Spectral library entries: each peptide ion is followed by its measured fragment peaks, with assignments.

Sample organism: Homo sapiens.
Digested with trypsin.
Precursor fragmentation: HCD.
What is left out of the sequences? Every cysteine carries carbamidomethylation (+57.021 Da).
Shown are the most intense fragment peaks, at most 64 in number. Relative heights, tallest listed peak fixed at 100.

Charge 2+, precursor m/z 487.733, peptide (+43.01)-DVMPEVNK
129.102 <17> <y(1)-H2O>
131.045 <6> <a(1)>
147.112 <9> <y(1)>
155.117 <7>
156.076 <4>
159.040 <9> <b(1)>
159.091 <3>
169.097 <5>
171.117 <2>
175.118 <5>
183.112 <3>
184.108 <4>
187.107 <19>
199.071 <3>
199.107 <9> <int. PE-CO>
199.180 <5>
201.123 <4> <int. EV-CO>
203.121 <9>
209.091 <3> <int. PE-H2O>
212.102 <6>
215.102 <7>
215.138 <3>
216.097 <7>
226.081 <3>
226.118 <7>
227.102 <39> <int. PE>
229.117 <4> <int. EV>
230.113 <8> <a(2)>
243.145 <3> <y(2)-H2O>
244.092 <36>
244.128 <6> <y(2)-NH3>
245.185 <6>
258.108 <45> <b(2)>
261.155 <31> <y(2)>
263.138 <10>
272.124 <3>
293.662 <17> <y(5)(2+)>
326.170 <22> <int. PEV>
335.182 <2>
343.197 <4> <y(3)-NH3>
357.177 <3>
358.143 <10> <int. MPE>
360.223 <30> <y(3)>
429.217 <3>
440.212 <10> <int. PEVN>
441.196 <8>
457.210 <5> <int. VMPE>
458.224 <6>
471.257 <3> <y(4)-H2O>
542.254 <2>
550.300 <2>
551.280 <3>
568.308 <7> <y(5)-H2O>
569.294 <5> <y(5)-NH3>
586.318 <100> <y(5)>
649.215 <2>
700.338 <3> <y(6)-NH3>
714.427 <3>
717.358 <22> <y(6)>
747.365 <5>
749.364 <7>
816.436 <3>
849.422 <2>
908.278 <3>
Chance of being right: 99%

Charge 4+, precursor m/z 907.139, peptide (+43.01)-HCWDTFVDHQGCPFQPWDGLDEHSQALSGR
153.077 <28> <a(1)>
155.092 <8>
156.076 <10>
159.091 <9> <imm(W)>
175.118 <8> <y(1)>
181.072 <22> <b(1)>
217.132 <17> <int. PF-CO>
235.118 <22>
245.128 <11> <int. PF>
253.128 <100>
254.149 <8>
256.144 <12> <int. PW-CO>
256.165 <9>
262.154 <13>
284.139 <9> <int. PW>
296.081 <11>
298.095 <24>
319.171 <22> <y(3)>
327.202 <35>
340.186 <12>
341.102 <22> <b(2)>
368.154 <24>
373.186 <23> <int. PFQ>
386.167 <9>
399.164 <20> <int. PWD>
417.214 <9>
419.144 <12>
428.222 <16> <y(8)(2+)>
432.254 <18> <y(4)>
440.285 <32>
467.223 <14>
482.159 <18>
498.294 <8>
503.290 <12> <y(5)>
539.353 <8>
625.179 <14>
631.354 <11> <y(6)>
635.310 <25> <y(12)(2+)>
684.300 <11> <int. PWDGLD>
718.381 <46> <y(7)>
740.287 <8>
771.289 <8>
772.297 <10>
785.285 <12> <b(12)-NH3(2+)>
785.867 <8> <y(14)(2+)>
825.389 <9> <y(15)-H2O(2+)>
825.893 <10> <y(15)-H2O(2+) 13C>
834.389 <42> <y(15)(2+)>
855.441 <25> <y(8)>
863.444 <47>
863.504 <17>
889.412 <12> <y(16)-H2O(2+)>
889.908 <19> <y(16)-NH3(2+)>
896.644 <11>
896.886 <12>
958.891 <10>
984.483 <20> <y(9)>
1061.420 <9>
1099.508 <24> <y(10)>
1269.615 <25> <y(12)>
1384.642 <17> <y(13)>
1570.741 <10>
1571.755 <10>
1667.771 <38> <y(15)>
Chance of being right: 99%